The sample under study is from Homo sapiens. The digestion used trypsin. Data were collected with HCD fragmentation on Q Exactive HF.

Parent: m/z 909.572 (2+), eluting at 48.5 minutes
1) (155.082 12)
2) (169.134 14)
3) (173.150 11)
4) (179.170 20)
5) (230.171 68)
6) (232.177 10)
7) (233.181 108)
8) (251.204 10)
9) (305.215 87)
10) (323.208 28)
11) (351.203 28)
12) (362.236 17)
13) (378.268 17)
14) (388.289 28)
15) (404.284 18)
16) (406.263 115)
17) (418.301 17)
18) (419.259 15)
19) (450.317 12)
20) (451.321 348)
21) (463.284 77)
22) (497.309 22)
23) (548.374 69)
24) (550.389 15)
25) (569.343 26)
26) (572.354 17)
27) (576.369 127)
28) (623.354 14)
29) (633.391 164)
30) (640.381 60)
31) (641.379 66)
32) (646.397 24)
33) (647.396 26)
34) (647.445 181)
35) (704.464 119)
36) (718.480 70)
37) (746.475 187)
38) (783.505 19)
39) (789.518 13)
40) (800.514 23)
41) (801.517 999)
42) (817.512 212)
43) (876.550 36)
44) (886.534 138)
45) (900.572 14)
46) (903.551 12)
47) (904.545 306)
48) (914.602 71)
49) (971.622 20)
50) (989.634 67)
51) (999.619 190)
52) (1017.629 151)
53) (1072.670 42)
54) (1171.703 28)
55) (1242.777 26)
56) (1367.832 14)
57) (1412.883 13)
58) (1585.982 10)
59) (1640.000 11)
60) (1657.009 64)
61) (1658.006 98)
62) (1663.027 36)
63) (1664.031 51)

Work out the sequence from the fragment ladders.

Taking the precursor at m/z 909.572 with its charge of 2+, we get a neutral mass of 1817.129 Da.

y series, C-terminal end first, starting from the mass of water plus a proton (19.018):
y1 451.321: +432.303 = K(+304.21)
y2 550.389: +99.068 = V
y3 647.445: +97.056 = P
y4 704.464: +57.019 = G
y5 801.517: +97.053 = P
y6 914.602: +113.085 = L/I
y8 1072.670: +158.068 = tentatively A + S, or G + T, order unknown
y10 1242.777: +170.107 = tentatively A + V, or G + L/I, order unknown
y12 1412.883: +170.106 = tentatively A + V, or G + L/I, order unknown
Mass difference, last y ion to MH+: 405.25 = T with the terminal +304.21

We read the b series from the N-terminus, starting from a proton (1.007):
b1 406.263: +405.256 = T with the terminal +304.21
b2 463.284: +57.021 = G
b3 576.369: +113.085 = L/I
b4 633.391: +57.022 = G
b5 746.475: +113.084 = L/I
b6 817.512: +71.037 = A
b7 904.545: +87.033 = S
b8 1017.629: +113.084 = L/I
b10 1171.703: +154.074 = tentatively G + P, order unknown
b12 1367.832: +196.129 = tentatively P + V, order unknown
From the last b ion to the whole peptide (MH+ - H2O): 432.29 = K(+304.21)

The peptide (+304.21)-TGLGLASLPGPVK(+304.21) is the match, with a theoretical mass of 1817.127 Da. The steps do not tell L from I, so the letters chosen there are not shown by the ladders.

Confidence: 0.99
Fragment assignments:
* 155.082 = internal-PG
* 305.215 = whole tag
* 351.203 = internal-PGPV
* 378.268 = a1
* 406.263 = b1
* 451.321 = y1
* 463.284 = b2
* 548.374 = a3
* 550.389 = y2
* 576.369 = b3
* 633.391 = b4
* 647.445 = y3
* 704.464 = y4
* 718.480 = a5
* 746.475 = b5
* 789.518 = a6
* 801.517 = y5
* 817.512 = b6
* 876.550 = a7
* 886.534 = b7-H2O
* 900.572 = parent-H2O++
* 904.545 = b7
* 914.602 = y6
* 989.634 = a8
* 999.619 = b8-H2O
* 1017.629 = b8
* 1072.670 = y8
* 1171.703 = b10
* 1242.777 = y10
* 1367.832 = b12
* 1412.883 = y12